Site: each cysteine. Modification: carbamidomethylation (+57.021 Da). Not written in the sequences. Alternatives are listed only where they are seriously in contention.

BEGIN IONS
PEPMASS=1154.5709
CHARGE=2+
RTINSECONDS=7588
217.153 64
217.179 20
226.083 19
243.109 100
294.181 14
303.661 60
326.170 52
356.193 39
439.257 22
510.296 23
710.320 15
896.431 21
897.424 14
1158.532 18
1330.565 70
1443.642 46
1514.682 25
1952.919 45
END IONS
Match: NQLPLDLAIGDFDSVSAEEFK
Probability: 90%
Precursor error: +0.1 ppm
Bond coverage: 9 of 20
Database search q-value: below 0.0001
Organism: Streptococcus mutans
Precursor neutral mass: 2307.127 Da
Interpreted peaks:
mz,ion
226.083,b2-NH3
243.109,b2
294.181,y2
326.170,int(PLD)
356.193,b3
710.320,y6
896.431,y8
1158.532,y10
1330.565,y12
1443.642,y13
1514.682,y14
1952.919,y18

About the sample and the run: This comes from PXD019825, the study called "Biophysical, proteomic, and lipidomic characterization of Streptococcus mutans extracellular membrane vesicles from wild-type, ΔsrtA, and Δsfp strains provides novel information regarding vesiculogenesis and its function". This sample is of Streptococcus mutans serotype C origin. Recorded for this sample: material: cytoplasmic membrane; medium: Terleckyj defined medium; genotype: wild type. Protease for the digest: trypsin. Data were collected on Q Exactive HF.